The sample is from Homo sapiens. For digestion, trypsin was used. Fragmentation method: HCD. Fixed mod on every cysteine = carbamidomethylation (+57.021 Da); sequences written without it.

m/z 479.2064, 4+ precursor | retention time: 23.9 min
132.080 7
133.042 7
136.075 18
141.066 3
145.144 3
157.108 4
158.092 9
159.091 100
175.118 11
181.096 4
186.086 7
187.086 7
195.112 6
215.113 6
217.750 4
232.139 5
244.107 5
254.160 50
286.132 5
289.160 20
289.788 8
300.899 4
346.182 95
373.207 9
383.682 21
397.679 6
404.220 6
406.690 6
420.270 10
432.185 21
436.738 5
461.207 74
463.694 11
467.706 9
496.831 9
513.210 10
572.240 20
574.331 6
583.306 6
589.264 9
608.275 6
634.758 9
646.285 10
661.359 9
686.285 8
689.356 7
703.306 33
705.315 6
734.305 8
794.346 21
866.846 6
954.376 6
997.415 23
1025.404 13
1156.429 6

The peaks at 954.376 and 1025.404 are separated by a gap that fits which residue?
The gap equals 71.028 and corresponds to alanine (A), which has a residue mass of 71.037.

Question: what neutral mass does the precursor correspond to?
The expression (m/z − 1.00728) × 4 evaluates to 1912.796 Da.

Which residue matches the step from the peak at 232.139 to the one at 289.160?
Observed 57.021, residue mass 57.021, matched to glycine (G).

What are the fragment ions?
{"175.12": "y1", "232.14": "y2", "289.16": "y3", "346.18": "y4", "461.21": "y5", "589.26": "y6", "646.29": "y7", "703.31": "y8", "254.16": "b2", "608.28": "b5", "794.35": "b6", "397.68": "b6++", "954.38": "b7", "1025.40": "b8", "513.21": "b8++", "634.76": "b10++", "157.11": "y1-H2O", "158.09": "y1-NH3", "215.11": "y2-NH3", "572.24": "y6-NH3", "286.13": "y6-H2O++", "686.29": "y8-NH3", "373.21": "b3-H2O", "997.42": "a8", "186.09": "internal GQ", "244.11": "internal GW", "133.04": "immonium C(cam)", "159.09": "immonium W"}

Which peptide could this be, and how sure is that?
RPHCGWCAWGGQDGGGR, 0.99

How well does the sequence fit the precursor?
The theoretical m/z is 479.2062, which gives an error of +0.4 ppm.

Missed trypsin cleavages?
Missed cleavages: none.